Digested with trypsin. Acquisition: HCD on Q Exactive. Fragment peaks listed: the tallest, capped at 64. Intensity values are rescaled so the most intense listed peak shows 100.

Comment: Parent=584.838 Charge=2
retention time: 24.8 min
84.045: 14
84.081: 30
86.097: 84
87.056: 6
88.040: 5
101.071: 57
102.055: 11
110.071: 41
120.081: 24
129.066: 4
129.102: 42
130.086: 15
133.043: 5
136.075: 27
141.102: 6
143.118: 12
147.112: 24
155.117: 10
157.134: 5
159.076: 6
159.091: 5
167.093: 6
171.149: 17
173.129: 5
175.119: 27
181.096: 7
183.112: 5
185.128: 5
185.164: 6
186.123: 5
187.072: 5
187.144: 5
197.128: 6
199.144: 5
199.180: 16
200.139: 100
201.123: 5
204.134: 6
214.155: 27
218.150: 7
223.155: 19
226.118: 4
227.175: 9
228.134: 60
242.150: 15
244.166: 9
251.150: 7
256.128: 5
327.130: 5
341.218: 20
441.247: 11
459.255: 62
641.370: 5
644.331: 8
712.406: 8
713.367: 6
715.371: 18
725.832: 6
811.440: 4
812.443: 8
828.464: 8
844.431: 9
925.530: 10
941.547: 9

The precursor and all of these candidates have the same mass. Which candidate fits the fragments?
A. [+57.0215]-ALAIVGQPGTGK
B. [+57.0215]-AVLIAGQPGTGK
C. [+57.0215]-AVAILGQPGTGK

Choice B ([+57.0215]-AVLIAGQPGTGK). Tally of matched b and y ions: 6 for A, 10 for B and 7 for C.

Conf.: high
Annotated peaks:
immonium Q-NH3	84.045
immonium K-NH3	84.081
immonium L/I	86.097
a1	101.071
b1	129.066
y1-H2O	129.102
y1-NH3	130.086
y1	147.112
int(IA-CO)	157.134
int(GT)	159.076
int(IA)	185.128
y2-H2O	186.123
int(LI-CO)	199.180
a2	200.139
y2	204.134
int(QP)	226.118
int(LI)	227.175
b2	228.134
int(IAG)	242.150
int(PGT)	256.128
b3	341.218
y5-H2O	441.247
y5	459.255
y7	644.331
y8	715.371
y9	828.464
y10	941.547